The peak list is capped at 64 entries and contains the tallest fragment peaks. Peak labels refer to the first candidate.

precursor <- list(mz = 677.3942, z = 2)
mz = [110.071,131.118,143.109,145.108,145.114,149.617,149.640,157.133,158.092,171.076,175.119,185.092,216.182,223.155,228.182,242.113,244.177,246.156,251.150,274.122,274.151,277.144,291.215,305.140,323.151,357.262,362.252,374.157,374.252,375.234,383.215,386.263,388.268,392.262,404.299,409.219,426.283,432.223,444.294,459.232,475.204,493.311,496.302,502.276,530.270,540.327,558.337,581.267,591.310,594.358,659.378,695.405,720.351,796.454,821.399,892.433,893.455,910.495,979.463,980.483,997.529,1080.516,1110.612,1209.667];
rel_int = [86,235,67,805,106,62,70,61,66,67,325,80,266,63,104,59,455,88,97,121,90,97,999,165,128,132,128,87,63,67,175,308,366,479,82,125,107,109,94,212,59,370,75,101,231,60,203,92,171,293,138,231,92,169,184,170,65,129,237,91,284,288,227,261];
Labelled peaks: y1 291.215, y2 392.262, y3 493.311, y4 594.358, y5 695.405, y6 796.454, y7 910.495, y8 997.529, y9 1110.612, b1 244.177, b2 357.262, b3 444.294, b4 558.337, b5 659.378, y2-H2O 374.252, y2-NH3 375.234, b3-H2O 426.283, b4-H2O 540.327, a1 216.182, cleaved tag 145.108
Possible identities:
1. [iTRAQ4plex]-VLSNTTTTTK[iTRAQ4plex] 0.99
Monoisotopic mass: 1352.7755 Da | Precursor mass error: -1.2 ppm | Intensity explained: 48% | Backbone bonds with an ion: 9 of 9 | Protein match: Neuroblastoma amplified sequence (Nbas, E9Q411) | Taxon: Mus musculus | Order not fixed by the main ion series: none

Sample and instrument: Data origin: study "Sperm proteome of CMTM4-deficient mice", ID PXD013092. The specimen is from Mus musculus. Conditions of this sample: material: sperm; itraq mix: Cmtm4 knockout and wild type. Proteins were proteolysed with trypsin. Mass spectrometer used: Q Exactive.